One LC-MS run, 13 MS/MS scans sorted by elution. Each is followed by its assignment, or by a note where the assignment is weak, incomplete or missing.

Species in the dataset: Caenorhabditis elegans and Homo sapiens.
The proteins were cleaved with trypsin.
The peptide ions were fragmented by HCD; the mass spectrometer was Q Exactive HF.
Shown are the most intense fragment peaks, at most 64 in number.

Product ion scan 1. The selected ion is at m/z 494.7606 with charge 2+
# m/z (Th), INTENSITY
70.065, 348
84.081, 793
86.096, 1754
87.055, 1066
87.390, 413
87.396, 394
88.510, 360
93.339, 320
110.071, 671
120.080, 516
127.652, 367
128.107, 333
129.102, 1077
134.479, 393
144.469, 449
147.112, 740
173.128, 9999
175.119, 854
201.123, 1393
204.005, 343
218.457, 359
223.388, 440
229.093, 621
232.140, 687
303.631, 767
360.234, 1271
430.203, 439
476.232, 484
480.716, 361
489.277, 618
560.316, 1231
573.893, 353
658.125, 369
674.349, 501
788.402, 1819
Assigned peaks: 175.119 y1 +R; 360.234 y2 +K[Carbamidomethyl]; 489.277 y3 +E; 560.316 y4 +A; 788.402 y6 +NN; 201.123 b2 +SI; 173.128 a2; 229.093 int. NN; 86.096 immonium L/I; 87.055 immonium N
First choice: SINNAEK[Carbamidomethyl]R
How sure: fair

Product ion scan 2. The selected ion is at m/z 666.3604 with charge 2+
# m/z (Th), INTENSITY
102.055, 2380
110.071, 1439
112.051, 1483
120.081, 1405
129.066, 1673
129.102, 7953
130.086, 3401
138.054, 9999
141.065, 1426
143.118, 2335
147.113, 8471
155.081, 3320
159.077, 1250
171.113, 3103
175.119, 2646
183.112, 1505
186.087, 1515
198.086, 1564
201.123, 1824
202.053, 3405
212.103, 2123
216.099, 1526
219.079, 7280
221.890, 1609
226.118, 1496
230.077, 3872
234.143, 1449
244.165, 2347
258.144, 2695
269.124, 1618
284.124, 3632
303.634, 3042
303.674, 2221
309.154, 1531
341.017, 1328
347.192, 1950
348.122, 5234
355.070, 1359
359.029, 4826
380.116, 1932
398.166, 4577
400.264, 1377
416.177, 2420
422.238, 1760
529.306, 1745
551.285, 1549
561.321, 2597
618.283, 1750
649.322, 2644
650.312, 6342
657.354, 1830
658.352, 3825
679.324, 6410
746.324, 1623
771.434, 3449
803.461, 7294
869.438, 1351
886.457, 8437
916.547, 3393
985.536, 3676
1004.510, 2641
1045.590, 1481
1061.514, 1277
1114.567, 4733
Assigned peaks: 147.113 y1 +K; 347.192 y3 +AE; 561.321 y5 +TL; 803.461 y7 +GK[Carbamidomethyl]; 916.547 y8 +I; 1045.590 y9 +E; 129.066 b2 +AG; 186.087 b3 +G; 416.177 b5 +TE; 985.536 b10; 129.102 y1-18; 130.086 y1-17; 258.144 y2-18; 269.124 b4-18; 398.166 b5-18; 657.354 prec-18^2; 198.086 int. GGT-18; 216.099 int. GGT; 102.055 immonium E
First choice: AGGTEIGK[Carbamidomethyl]TLAEK
How sure: fair

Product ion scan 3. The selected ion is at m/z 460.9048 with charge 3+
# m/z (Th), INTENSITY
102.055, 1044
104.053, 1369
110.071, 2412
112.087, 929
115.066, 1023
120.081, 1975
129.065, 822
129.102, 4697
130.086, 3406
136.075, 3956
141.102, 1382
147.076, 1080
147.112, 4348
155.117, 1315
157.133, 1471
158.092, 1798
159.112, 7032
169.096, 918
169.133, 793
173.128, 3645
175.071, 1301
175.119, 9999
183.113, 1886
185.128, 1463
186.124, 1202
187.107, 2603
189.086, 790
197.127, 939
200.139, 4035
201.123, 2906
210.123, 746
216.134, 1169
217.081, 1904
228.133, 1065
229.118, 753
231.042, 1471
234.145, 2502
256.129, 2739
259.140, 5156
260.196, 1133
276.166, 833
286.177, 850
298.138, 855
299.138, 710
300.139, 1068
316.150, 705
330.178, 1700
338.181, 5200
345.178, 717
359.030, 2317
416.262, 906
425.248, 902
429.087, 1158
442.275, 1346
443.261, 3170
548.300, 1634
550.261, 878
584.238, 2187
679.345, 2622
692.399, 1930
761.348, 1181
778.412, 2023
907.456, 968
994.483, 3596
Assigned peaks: 147.112 y1 +K; 234.145 y2 +S; 548.300 y4 +K[Carbamidomethyl]E; 679.345 y5 +M; 778.412 y6 +V; 907.456 y7 +E; 994.483 y8 +S; 201.123 b2 +IS; 129.102 y1-18; 130.086 y1-17; 216.134 y2-18; 345.178 y3-18; 183.113 b2-18; 173.128 a2; 298.138 int. VSE-18; 316.150 int. VSE; 102.055 immonium E; 104.053 immonium M
First choice: ISSVSEVMK[Carbamidomethyl]ESK
How sure: fair

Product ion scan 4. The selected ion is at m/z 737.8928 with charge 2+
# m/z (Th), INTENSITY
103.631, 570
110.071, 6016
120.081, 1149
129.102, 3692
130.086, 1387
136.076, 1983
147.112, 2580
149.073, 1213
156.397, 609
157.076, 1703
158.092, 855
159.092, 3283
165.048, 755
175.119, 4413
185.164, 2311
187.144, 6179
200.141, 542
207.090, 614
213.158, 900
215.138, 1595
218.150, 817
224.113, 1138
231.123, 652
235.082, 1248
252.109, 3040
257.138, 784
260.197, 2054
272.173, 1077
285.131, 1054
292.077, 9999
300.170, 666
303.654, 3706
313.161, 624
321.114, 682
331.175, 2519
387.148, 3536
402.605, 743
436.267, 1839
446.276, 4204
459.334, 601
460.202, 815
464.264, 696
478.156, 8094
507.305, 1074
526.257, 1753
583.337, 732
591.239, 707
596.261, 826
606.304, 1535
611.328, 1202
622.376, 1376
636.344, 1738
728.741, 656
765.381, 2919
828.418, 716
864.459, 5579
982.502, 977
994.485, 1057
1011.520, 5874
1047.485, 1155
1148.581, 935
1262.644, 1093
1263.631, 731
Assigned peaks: 175.119 y1 +R; 507.305 y3 +FK[Carbamidomethyl]; 636.344 y4 +E; 765.381 y5 +E; 864.459 y6 +V; 1011.520 y7 +F; 1148.581 y8 +H; 1262.644 y9 +N; 213.158 b2 +LV; 464.264 b4 +NH; 611.328 b5 +F; 158.092 y1-17; 994.485 y7-17; 185.164 a2; 436.267 a4; 583.337 a5; 110.071 immonium H; 120.081 immonium F
First choice: LVNHFVEEFK[Carbamidomethyl]R
How sure: fair

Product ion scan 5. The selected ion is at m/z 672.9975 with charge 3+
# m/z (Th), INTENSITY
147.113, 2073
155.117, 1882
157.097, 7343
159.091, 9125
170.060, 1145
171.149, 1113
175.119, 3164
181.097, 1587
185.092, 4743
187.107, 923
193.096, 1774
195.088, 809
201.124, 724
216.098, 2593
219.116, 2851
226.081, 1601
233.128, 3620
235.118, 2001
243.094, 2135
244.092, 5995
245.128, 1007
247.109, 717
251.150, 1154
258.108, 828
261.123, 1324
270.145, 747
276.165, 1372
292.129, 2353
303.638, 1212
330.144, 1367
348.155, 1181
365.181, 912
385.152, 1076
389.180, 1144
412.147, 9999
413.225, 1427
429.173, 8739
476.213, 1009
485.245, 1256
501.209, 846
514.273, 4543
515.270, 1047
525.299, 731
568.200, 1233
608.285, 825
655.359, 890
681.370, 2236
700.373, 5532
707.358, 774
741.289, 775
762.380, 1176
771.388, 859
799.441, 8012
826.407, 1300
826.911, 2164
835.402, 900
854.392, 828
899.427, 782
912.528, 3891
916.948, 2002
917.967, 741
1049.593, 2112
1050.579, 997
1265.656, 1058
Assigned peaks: 175.119 y1 +R; 276.165 y2 +T; 413.225 y3 +H; 514.273 y4 +T; 700.373 y5 +K[Carboxymethyl]; 799.441 y6 +V; 912.528 y7 +L; 1049.593 y8 +H; 525.299 y8^2; 1265.656 y10 +TD; 771.388 y12^2 +EF; 916.948 y14^2 +YQ; 185.092 b2 +SP; 348.155 b3 +Y; 476.213 b4 +Q; 762.380 y12-18^2; 826.407 y13-18^2; 826.911 y13-17^2; 330.144 b3-18; 157.097 a2; 389.180 int. PYQ; 501.209 int. FTDH
First choice: SPYQEFTDHLVK[Carboxymethyl]THTR
How sure: fair

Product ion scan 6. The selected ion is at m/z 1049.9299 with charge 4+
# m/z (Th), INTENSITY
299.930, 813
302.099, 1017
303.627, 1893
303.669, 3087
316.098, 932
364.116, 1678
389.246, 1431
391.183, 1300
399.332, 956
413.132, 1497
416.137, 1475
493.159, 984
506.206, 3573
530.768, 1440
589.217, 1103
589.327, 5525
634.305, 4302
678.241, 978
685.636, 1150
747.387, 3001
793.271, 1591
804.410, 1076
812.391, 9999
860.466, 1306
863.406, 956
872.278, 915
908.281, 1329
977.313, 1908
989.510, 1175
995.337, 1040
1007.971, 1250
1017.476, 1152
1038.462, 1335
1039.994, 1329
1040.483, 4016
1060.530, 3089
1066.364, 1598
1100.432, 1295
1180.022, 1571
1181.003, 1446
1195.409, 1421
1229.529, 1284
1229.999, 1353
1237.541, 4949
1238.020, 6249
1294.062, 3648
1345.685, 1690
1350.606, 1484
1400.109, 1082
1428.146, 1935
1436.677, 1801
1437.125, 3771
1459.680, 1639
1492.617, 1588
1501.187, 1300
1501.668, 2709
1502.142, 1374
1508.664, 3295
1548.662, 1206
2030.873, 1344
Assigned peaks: 391.183 y3 +DEK; 506.206 y4 +D; 634.305 y5 +K; 747.387 y6 +I; 860.466 y7 +L; 989.510 y8 +E; 1345.685 y11 +DQL; 1007.971 y17^2; 1238.020 y21^2; 1437.125 y25^2; 1501.668 y26^2 +E; 364.116 b3 +M[Oxidation]ES; 493.159 b4 +E; 678.241 b7 +GGA; 793.271 b8 +D; 908.281 b9 +D; 995.337 b10 +S; 1066.364 b11 +A; 1195.409 b12 +E; 1400.109 y24-17^2; 1428.146 y25-18^2; 1492.617 y26-18^2; 977.313 b10-18; 302.099 int. ADD
First choice: M[Oxidation]ESEGGADDSAEEGDLLDDDDN[Ammonia-loss]EDRGDDQLELIKDDEK
How sure: speculative

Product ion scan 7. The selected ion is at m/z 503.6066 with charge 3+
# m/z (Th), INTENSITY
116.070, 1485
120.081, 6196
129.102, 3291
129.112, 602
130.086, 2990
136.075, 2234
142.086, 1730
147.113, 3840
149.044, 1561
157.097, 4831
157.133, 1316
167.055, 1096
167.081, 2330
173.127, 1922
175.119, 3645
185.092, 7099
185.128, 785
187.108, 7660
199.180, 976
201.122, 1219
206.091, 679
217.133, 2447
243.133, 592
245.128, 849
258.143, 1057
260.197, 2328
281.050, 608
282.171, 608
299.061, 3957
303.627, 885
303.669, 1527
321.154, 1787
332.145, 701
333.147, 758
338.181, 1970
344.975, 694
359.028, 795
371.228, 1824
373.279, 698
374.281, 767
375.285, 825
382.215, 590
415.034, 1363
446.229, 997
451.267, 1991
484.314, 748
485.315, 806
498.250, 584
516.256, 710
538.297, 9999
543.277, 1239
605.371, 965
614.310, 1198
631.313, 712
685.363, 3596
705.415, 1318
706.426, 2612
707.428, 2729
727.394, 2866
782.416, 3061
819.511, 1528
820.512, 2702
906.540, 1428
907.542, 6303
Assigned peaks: 175.119 y1 +R; 338.181 y2 +Y; 451.267 y3 +L; 538.297 y4 +S; 685.363 y5 +F; 782.416 y6 +P; 185.128 b2 +LA; 371.228 b3 +K[Carboxymethyl]; 484.314 b4 +L; 727.394 b6 +QD; 321.154 y2-17; 157.133 a2; 543.277 int. K[Carboxymethyl]LQD; 120.081 immonium F; 129.112 immonium R; 136.075 immonium Y
First choice: LAK[Carboxymethyl]LQDPFSLYR
How sure: fair

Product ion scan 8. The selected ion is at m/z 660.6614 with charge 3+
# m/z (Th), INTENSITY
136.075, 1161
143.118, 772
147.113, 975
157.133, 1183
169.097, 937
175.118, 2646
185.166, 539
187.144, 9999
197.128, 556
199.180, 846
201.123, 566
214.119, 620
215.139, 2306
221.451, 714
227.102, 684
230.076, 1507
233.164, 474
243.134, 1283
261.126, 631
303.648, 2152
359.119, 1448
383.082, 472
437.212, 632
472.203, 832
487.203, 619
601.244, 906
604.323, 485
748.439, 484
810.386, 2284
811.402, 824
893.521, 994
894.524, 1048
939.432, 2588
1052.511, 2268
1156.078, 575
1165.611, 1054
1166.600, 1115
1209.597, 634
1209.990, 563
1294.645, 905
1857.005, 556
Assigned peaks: 175.118 y1 +R; 437.212 y3 +FD; 810.386 y6 +GMK[Carbamidomethyl]; 939.432 y7 +E; 1052.511 y8 +I; 1165.611 y9 +L; 1294.645 y10 +E; 215.139 b2 +TL; 604.323 y4-18; 197.128 b2-18; 1209.597 b11-18; 187.144 a2; 230.076 int. ND; 243.134 int. EL; 359.119 int. NDE; 472.203 int. LNDE; 487.203 int. DELE
First choice: TLNDELELIEGMK[Carbamidomethyl]FDR
How sure: fair

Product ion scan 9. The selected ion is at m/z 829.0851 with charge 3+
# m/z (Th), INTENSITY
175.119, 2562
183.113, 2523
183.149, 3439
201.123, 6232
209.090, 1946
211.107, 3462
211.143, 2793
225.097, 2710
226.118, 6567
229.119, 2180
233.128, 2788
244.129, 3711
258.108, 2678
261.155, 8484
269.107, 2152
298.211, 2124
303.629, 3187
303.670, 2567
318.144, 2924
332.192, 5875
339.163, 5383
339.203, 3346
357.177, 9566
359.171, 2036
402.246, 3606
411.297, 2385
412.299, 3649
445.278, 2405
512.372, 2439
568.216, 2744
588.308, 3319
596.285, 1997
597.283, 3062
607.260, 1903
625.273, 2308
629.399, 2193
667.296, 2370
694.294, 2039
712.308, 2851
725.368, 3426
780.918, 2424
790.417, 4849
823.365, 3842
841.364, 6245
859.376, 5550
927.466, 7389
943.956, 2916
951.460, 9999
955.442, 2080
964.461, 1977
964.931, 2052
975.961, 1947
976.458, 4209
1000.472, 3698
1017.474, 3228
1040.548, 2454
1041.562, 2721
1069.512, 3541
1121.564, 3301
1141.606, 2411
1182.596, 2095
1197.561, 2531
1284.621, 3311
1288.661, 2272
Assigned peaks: -
First choice: no reliable match

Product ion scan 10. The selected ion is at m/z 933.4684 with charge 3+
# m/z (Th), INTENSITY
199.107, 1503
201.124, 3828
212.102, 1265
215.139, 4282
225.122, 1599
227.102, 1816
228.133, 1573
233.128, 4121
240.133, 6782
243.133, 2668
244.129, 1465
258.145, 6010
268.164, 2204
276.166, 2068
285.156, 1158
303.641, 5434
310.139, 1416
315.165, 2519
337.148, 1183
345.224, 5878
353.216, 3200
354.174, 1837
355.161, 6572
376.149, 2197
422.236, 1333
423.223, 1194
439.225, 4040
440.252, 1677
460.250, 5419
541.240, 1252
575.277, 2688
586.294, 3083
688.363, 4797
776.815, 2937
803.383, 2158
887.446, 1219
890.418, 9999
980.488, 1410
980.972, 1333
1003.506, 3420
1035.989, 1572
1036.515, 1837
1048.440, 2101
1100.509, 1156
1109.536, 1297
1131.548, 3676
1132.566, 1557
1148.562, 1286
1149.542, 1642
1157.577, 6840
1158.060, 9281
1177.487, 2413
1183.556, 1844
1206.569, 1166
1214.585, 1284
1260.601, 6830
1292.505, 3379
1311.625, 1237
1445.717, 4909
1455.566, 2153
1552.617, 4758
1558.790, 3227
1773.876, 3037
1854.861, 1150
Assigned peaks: 345.224 y3 +AVR; 460.250 y4 +D; 575.277 y5 +D; 688.363 y6 +I; 803.383 y7 +D; 890.418 y8 +S; 1003.506 y9 +I; 1131.548 y10 +Q; 1260.601 y11 +E; 1445.717 y12 +K[Carbamidomethyl]; 1558.790 y13 +L; 1773.876 y15 +SQ; 887.446 y15^2; 980.488 y16^2 +W; 1157.577 y19^2 +PEQ; 1214.585 y20^2 +N; 258.145 b3 +GIS; 1035.989 y17-17^2; 1100.509 y18-17^2; 1148.562 y19-18^2; 240.133 b3-18; 353.216 b4-18; 199.107 int. PE-28; 201.124 int. IS; 212.102 int. NP; 227.102 int. PE; 228.133 int. LN; 315.165 int. K[Carbamidomethyl]E; 337.148 int. PEQ-18; 355.161 int. PEQ; 541.240 int. PEQW
First choice: GISLNPEQWSQLK[Carbamidomethyl]EQISDIDDAVR
How sure: good
Formula: C120H192N34O43
Share of listed intensity explained: 57%
Backbone bonds with an ion: 16 of 23
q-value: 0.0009

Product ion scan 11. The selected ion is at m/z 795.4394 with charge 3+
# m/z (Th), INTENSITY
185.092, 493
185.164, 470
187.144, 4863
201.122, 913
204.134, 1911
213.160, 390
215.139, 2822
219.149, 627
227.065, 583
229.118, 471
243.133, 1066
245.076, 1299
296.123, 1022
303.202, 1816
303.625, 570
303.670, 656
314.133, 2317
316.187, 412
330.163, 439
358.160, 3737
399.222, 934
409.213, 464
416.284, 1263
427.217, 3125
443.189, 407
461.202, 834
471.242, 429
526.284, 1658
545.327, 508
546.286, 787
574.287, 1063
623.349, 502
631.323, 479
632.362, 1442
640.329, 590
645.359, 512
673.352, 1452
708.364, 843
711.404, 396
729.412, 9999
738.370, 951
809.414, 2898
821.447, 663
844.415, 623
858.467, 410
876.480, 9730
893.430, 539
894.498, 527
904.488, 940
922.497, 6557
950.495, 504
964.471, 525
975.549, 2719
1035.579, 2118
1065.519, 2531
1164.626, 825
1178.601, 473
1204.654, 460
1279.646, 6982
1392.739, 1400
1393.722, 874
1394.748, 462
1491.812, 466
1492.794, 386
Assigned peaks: 950.495 y8; 1065.519 y9 +D; 1178.601 y10 +L; 229.118 b2 +ID; 711.404 b7; 201.122 a2
First choice: IDAPSVKEHLLLDLGLEAEYR at M+3
How sure: tentative

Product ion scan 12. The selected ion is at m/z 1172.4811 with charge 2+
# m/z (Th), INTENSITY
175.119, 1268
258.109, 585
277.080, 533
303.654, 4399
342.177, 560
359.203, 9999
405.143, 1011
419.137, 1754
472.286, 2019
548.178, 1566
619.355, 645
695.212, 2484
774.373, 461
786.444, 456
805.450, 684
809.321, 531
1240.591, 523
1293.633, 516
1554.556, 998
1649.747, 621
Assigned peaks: 175.119 y1 +R; 359.203 y3 +PS; 472.286 y4 +I; 619.355 y5 +F; 1649.747 y13; 419.137 b3 +C[Carbamidomethyl]FQ[Ammonia-loss]; 548.178 b4 +E; 695.212 b5 +M[Oxidation]; 342.177 y3-17
First choice: C[Carbamidomethyl]FQ[Ammonia-loss]EM[Oxidation]LDEEDQDWFIPSR
How sure: tentative

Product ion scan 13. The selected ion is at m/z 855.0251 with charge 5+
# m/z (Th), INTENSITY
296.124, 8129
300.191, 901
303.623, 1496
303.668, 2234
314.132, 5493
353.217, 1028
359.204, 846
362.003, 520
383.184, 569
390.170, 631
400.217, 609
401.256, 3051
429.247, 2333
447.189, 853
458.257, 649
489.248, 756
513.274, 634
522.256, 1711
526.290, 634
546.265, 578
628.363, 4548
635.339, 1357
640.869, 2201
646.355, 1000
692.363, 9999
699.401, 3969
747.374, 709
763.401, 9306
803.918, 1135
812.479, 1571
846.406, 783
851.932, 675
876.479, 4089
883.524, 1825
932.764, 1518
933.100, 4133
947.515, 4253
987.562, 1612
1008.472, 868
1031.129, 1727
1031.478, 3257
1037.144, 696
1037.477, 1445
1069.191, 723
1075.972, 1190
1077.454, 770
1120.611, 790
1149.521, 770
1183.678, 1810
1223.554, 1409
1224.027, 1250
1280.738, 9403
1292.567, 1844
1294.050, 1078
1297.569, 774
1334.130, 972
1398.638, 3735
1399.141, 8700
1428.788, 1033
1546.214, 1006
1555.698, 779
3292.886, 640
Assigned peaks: 522.256 y4; 635.339 y5 +L; 692.363 y6 +G; 763.401 y7 +A; 876.479 y8 +I; 947.515 y9 +A; 300.191 b3 +LVS; 646.355 b6 +AQF; 747.374 b13^2; 803.918 b14^2 +I; 1334.130 b23^2; 1398.638 b24^2 +E; 932.764 b24^3; 1037.144 b27^3 +PES; 458.257 y4-64; 628.363 y6-64; 699.401 y7-64; 812.479 y8-64; 883.524 y9-64; 353.217 b4-18; 1546.214 b27-18^2; 296.124 int. PES-18; 314.132 int. PES; 390.170 int. LM[Oxidation]E; 447.189 int. GLM[Oxidation]E; 933.100 b24^3+i; 1037.477 b27^3+i; 1399.141 b24^2+i
First choice: LVSAQFPIDHFTHIFIDEAGHC[Carbamidomethyl]MEPESLVAIAGLM[Oxidation]EVK at M+3
How sure: good
Formula: C192H295N47O57S3
Share of listed intensity explained: 63%
Backbone bonds with an ion: 13 of 37
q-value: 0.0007